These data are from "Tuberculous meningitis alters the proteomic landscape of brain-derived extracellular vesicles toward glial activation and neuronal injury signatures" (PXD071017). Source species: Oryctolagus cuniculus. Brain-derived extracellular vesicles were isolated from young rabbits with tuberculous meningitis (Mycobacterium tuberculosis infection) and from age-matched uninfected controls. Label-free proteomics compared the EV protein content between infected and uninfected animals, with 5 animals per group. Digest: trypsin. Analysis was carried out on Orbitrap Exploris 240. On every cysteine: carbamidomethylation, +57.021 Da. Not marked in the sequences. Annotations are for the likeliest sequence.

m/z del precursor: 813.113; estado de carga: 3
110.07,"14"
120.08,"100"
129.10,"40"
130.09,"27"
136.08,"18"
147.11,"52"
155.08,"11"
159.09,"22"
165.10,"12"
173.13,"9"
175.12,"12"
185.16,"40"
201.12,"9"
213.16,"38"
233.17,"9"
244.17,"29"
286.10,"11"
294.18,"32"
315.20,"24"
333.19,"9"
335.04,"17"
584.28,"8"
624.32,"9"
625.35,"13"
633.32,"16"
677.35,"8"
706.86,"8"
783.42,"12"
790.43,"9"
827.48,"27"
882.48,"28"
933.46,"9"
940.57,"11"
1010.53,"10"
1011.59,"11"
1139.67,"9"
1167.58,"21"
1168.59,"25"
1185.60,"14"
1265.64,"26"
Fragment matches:
- 147.11: y1
- 244.17: y2
- 315.20: y3
- 827.48: y8
- 940.57: y9
- 1011.59: y10
- 1139.67: y11
- 625.35: b5
- 783.42: b7
- 882.48: b8
- 1185.60: b11
- 129.10: y1-H2O
- 130.09: y1-NH3
- 1167.58: b11-H2O
- 233.17: a2
- 173.13: int. LS-CO
- 201.12: int. LS
- 110.07: Imm-H
- 120.08: Imm-F
- 159.09: Imm-W
- 1168.59: b11-H2O isotope
Peptide call: LFNHLSAVSESIQALGWVAVAPK, near certain
Modifications: none; Theoretical neutral mass: 2436.3165 Da; Backbone bonds with an ion: 11 of 22; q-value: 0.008; Protein: Adenylyl cyclase-associated protein (CAP1, G1T432); Protein positions: 127-149; Organism: Oryctolagus cuniculus; Measured neutral mass: 2436.317 Da